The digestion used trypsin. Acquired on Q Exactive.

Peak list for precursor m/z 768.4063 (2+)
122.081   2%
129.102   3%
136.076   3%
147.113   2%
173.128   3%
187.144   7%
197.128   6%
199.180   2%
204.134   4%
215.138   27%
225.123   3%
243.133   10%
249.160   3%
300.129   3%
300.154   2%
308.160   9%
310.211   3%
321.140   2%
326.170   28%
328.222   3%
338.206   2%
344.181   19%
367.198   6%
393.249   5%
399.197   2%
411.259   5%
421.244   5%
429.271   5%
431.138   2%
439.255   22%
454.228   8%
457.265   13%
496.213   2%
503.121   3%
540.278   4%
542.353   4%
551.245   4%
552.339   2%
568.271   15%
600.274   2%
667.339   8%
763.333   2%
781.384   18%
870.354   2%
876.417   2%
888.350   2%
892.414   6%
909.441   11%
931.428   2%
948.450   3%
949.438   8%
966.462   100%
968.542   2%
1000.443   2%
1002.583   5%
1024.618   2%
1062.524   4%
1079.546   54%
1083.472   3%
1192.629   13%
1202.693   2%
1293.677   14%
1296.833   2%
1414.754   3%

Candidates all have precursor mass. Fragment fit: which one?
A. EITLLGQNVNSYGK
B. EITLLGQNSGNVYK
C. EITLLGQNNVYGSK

A, EITLLGQNVNSYGK.

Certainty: high
Annotation:
ion	m/z
y1-H2O	129.102
immonium Y	136.076
y1	147.113
y2	204.134
a2	215.138
b2-H2O	225.123
b2	243.133
GQN internal	300.129
ITL-H2O internal	310.211
b3-H2O	326.170
ITL internal	328.222
b3	344.181
y3	367.198
GQNV internal	399.197
a4	429.271
b4-H2O	439.255
y4	454.228
b4	457.265
y10 2+	540.278
y5-NH3	551.245
b5-H2O	552.339
y5	568.271
y6	667.339
y7	781.384
y8-NH3	892.414
y8	909.441
y9-H2O	948.450
y9-NH3	949.438
y9	966.462
b9	968.542
y10-NH3	1062.524
y10	1079.546
y11	1192.629
y12	1293.677